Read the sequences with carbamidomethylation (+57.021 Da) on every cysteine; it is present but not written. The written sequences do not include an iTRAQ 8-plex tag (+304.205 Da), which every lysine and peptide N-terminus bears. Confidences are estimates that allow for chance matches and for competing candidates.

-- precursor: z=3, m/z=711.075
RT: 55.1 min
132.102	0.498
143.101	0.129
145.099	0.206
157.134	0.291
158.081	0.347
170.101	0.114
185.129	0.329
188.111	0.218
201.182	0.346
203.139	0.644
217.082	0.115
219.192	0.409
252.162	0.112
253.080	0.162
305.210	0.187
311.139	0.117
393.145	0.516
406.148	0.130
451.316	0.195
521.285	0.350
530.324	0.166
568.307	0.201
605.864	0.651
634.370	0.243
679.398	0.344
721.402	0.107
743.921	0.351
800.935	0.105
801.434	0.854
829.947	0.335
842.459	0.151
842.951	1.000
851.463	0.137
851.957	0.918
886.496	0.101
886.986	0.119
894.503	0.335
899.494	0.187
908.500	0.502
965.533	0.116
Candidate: SELSGKFEDTILAL
ID confidence: 99%
Other possibilities: none
Modified residues: only the fixed ones
Monoisotopic mass: 2130.2034 Da
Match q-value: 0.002
Organism: Penaeus vannamei
Annotated peaks: [(132.10, "y1"), (185.13, "y2-H2O"), (203.14, "y2"), (217.08, "int(DT)"), (305.21, "whole tag"), (521.29, "b2"), (605.86, "b6^2"), (634.37, "b3"), (679.40, "b7^2"), (721.40, "b4"), (743.92, "b8^2"), (801.43, "b9^2"), (842.95, "b10-H2O^2"), (851.96, "b10^2"), (899.49, "b11-H2O^2"), (908.50, "b11^2")]

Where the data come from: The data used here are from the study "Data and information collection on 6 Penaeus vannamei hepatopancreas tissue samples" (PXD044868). Sample species: Penaeus vannamei. Sample conditions: material: hepatopancreas; treatment: white spot syndrome virus infection; time: 12 h post infection. Proteolytic enzyme: trypsin. Spectra were acquired on Q Exactive HF.